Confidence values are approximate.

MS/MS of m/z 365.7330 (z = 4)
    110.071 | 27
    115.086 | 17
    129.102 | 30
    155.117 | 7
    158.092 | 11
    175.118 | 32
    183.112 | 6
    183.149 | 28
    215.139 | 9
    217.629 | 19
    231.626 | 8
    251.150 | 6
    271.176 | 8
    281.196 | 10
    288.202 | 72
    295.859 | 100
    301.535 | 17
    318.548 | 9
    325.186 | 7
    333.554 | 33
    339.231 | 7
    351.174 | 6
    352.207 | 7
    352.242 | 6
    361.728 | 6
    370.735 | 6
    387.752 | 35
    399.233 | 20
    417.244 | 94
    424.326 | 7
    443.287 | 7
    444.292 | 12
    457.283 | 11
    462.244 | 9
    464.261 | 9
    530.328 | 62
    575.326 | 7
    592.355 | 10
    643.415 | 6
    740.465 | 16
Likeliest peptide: KAAAHLKPILEIR
Chance of being right: 99%
Alternative assignments: none
Modified residues: none
Molecular formula: C67H118N20O16
Error: -0.4 ppm
Bonds covered: 8 of 12
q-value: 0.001
Fragment ions: y3 417.244, y2 288.202, y4 530.328, y1 175.118, H immonium 110.071, y3-H2O 399.233, y6 740.465, b9-NH3++ 457.283, y1-NH3 158.092, b6 592.355, b5-NH3 462.244, b3 271.176, b5-NH3++ 231.626, b4-NH3 325.186, b6-NH3 575.326, y6-H2O++ 361.728, b2-NH3 183.112, int(AAAH) 351.174, y6++ 370.735, y5 643.415, int(HL) 251.150

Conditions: The protease used was trypsin. The instrument was LTQ Orbitrap Velos.